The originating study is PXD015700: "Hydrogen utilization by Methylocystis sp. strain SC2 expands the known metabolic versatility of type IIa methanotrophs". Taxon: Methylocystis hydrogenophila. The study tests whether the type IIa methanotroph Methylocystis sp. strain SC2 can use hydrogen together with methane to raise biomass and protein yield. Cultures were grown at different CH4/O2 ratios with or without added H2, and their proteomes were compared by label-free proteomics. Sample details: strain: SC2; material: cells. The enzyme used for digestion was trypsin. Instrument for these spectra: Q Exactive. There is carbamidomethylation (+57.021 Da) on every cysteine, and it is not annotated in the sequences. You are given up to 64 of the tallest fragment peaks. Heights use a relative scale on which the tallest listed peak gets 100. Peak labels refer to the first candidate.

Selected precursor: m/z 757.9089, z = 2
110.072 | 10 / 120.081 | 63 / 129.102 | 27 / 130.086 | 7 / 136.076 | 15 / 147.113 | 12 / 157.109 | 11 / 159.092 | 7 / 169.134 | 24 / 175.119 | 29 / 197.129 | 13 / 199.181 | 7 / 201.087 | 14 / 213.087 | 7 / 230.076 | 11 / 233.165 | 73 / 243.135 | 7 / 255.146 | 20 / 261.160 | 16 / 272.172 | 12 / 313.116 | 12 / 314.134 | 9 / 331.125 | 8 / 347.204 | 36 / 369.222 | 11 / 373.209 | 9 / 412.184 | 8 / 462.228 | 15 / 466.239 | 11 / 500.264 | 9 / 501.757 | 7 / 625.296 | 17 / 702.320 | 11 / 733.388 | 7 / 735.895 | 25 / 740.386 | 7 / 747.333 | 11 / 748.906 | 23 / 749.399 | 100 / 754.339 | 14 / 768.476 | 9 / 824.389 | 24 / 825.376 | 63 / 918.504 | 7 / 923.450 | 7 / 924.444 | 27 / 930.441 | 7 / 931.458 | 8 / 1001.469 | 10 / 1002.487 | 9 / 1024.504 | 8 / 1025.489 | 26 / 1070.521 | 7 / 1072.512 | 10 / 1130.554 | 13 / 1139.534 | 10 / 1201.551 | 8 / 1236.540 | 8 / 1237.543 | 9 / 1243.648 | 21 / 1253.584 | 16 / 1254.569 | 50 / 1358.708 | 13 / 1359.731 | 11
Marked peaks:
- 175.119: y1
- 272.172: y2
- 768.476: y7
- 1358.708: y13
- 747.333: b7
- 931.458: b9
- 466.239: b9^2
- 501.757: b10^2
- 1130.554: b11
- 1243.648: b12
- 157.109: y1-18
- 255.146: y2-17
- 748.906: precursor-18^2
- 749.399: precursor-17^2
Leading candidate: RTMTGAEIAAQLPR
Conf.: 0.99
Mods: none; Theoretical neutral mass: 1513.8035 Da; Precursor mass error: -0.2 ppm; Share of listed intensity explained: 26%; Backbone bonds with an ion: 7 of 13; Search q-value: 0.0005; From protein: DUF4214 domain-containing protein (EHO51_00090, A0A3G8M069); Position in protein: 2196-2209; Neutral mass: 1513.803 Da